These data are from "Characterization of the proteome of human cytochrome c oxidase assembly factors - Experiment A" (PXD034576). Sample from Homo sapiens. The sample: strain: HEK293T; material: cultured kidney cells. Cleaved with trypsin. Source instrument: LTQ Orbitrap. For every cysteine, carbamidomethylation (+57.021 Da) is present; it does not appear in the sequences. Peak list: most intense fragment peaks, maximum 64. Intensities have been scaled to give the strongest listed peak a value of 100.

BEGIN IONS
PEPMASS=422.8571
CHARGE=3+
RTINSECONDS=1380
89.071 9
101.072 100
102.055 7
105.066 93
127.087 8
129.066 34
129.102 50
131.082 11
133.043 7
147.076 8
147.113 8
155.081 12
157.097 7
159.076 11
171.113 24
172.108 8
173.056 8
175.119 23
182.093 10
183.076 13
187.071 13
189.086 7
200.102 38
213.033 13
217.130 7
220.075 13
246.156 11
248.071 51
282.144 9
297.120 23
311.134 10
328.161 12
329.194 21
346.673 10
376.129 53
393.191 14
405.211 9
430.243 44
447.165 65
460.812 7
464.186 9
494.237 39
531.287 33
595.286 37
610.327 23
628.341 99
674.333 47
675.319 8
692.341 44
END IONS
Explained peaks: y1 = 175.119; y2 = 246.156; y3 = 393.191; y4 = 494.237; y5 = 595.286; y6 = 692.341; y6++ = 346.673; b2 = 248.071; b3 = 376.129; b4 = 447.165; y3-CH4SO = 329.194; y4-CH4SO = 430.243; y5-CH4SO = 531.287; y6-CH4SO = 628.341; y6-H2O = 674.333; y6-NH3 = 675.319; a2 = 220.075; internal QAQ = 328.161; immonium Q = 101.072; immonium C(cam) = 133.043
Assignment: SCQAQPTTM(ox)AR
Confidence in the match: high
Other contenders: none found
Elemental formula: C48H83N17O19S2 | Monoisotopic mass: 1265.5493 Da | Precursor mass error: +0.2 ppm | Protein: Kappa-casein (CSN3, P02668) | Location: 108-118 | Protein's organism: Bos taurus | Observed mass: 1265.549 Da | Order not shown by the fragments: S1-C2